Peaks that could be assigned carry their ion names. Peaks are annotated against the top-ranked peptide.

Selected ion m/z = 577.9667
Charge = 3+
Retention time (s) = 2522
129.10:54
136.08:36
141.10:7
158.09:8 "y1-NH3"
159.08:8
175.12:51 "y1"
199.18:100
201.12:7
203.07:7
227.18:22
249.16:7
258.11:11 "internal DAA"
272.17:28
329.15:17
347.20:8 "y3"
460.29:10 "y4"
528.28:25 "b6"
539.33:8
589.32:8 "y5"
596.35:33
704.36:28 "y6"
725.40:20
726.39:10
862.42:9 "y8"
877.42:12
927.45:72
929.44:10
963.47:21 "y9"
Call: AKDAAAIQTSADELTAR
Estimated confidence: 0.99
Modified residues: none
Chemical formula: C71H122N22O28
Precursor error: -0.9 ppm
Cleavages seen: 8 of 16
Observed mass: 1730.878 Da
Stretches of unproven order: A1-A6, I7-Q8, S10-A11, T15-A16

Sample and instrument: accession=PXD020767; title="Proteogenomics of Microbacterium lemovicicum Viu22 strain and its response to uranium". The sample material stems from Microbacterium sp. LEw-1055. The proteins had been digested by trypsin. These spectra were measured on Q Exactive HF.